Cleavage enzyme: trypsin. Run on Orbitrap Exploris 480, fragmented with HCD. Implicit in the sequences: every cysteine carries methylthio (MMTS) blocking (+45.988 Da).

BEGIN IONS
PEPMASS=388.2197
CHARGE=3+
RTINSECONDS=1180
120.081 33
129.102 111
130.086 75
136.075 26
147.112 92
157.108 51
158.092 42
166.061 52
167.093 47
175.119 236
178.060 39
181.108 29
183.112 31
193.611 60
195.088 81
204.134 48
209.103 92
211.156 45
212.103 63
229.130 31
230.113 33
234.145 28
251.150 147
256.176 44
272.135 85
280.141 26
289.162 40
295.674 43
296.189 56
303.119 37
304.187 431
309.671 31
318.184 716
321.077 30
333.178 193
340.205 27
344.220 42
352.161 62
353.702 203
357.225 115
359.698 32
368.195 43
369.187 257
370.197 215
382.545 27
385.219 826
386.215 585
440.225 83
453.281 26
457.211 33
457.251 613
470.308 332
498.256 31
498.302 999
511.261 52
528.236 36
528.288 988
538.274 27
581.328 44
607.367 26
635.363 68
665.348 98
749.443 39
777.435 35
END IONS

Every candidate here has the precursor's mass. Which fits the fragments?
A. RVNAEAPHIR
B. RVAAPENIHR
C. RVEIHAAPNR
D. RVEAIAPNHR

C, namely RVEIHAAPNR. Count the b and y ions that match: 2 for A, 2 for B, 16 for C and 3 for D.

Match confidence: 0.99
Ions assigned: 498.30 b4 | 528.29 y5 | 385.22 b3 | 318.18 b5 2+ | 457.25 y4 | 386.22 y3 | 470.31 a4 | 369.19 y3-NH3 | 175.12 y1 | 353.70 b6 2+ | 333.18 y6 2+ | 251.15 int IH | 357.23 a3 | 665.35 y6 | 209.10 int HA | 272.14 y2-NH3 | 440.23 y4-NH3 | 635.36 b5 | 212.10 int PN | 193.61 y3 2+ | 511.26 y5-NH3 | 157.11 y1-H2O | 256.18 b2 | 368.20 b3-NH3 | 158.09 y1-NH3 | 289.16 y2 | 749.44 a7 | 777.44 b7 | 120.08 b2-NH3 2+ | 229.13 y4 2+ | 309.67 b5-NH3 2+ | 181.11 int HA-CO | 382.55 precursor-NH3 3+ | 280.14 int HAA | 607.37 a5